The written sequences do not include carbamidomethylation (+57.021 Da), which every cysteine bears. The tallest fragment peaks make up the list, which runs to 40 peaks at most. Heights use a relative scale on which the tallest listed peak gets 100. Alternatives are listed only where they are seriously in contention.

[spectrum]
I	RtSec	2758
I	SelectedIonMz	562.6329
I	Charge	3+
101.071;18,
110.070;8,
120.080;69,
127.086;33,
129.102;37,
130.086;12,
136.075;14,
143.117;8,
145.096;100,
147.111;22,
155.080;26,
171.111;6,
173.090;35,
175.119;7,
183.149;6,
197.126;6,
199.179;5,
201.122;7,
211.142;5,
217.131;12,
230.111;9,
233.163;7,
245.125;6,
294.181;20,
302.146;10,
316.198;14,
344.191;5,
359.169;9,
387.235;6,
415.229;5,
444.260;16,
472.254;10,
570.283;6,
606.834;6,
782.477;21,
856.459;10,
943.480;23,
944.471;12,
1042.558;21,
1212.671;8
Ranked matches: {"TAGPFGIVSGTKFEFK": "99%"}
PTMs: none | Molecular formula: C80H120N18O22 | Precursor error: -3.3 ppm | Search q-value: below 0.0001 | Observed mass: 1684.877 Da | Stretches of unproven order: T1-A2, P4-F5, G6-I7, G10-K12, F13-E14
Assignments:
120.080,immonium F
129.102,y1-H2O
130.086,y1-NH3
143.117,int(GI-CO)
145.096,a2
147.111,y1
155.080,b2-H2O
171.111,int(GI)
173.090,b2
230.111,b3
294.181,y2
359.169,int(GPFG)
472.254,y8^2+
570.283,y4
606.834,y11^2+
856.459,y7
943.480,y8
1042.558,y9
1212.671,y11

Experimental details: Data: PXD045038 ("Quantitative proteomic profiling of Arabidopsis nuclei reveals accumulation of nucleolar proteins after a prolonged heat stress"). The sample analysed here came from Arabidopsis thaliana. Enzymatic digestion was performed using trypsin. The spectra were recorded on Q Exactive Plus.